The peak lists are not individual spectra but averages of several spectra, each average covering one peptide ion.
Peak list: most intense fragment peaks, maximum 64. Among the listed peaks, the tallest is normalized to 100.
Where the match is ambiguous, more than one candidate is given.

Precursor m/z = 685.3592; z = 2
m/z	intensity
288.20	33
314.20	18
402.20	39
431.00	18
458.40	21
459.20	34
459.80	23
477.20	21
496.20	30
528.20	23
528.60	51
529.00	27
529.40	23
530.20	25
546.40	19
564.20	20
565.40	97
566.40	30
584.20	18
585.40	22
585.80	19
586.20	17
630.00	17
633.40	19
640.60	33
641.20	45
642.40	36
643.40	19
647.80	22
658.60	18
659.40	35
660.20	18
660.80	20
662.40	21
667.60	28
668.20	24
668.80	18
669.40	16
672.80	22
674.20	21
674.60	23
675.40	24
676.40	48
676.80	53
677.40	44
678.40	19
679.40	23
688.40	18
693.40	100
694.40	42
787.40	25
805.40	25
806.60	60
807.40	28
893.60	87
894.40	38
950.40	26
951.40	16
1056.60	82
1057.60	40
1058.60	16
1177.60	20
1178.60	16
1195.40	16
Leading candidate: EAIYSIQYNIR
ID confidence: secure, 99%
Other possibilities: n/a
Molecular formula: C62H96N16O19; Monoisotopic mass: 1368.7038 Da; Bond coverage: 8 of 10; Order not fixed by the main ion series: E1-A2, I10-R11
Peak identities: 693.40 y5, 565.40 y4, 893.60 y7, 1056.60 y8, 806.60 y6, 676.40 parent-H2O 2+, 694.40 y5 isotope, 1057.60 y8 isotope, 402.20 y3, 894.40 y7 isotope, 659.40 b6-H2O, 459.20 b4-H2O, 288.20 y2, 566.40 y4 isotope, 807.40 y6 isotope, 529.00 y8 2+, 787.40 b7-H2O, 805.40 b7, 585.40 y9 2+, 477.20 b4, 564.20 b5, 1177.60 b10-H2O, 546.40 b5-H2O, 314.20 b3

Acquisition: The material is from Danio rerio. Fragmented by CID. The fragment scans are low resolution (about ±0.5 m/z).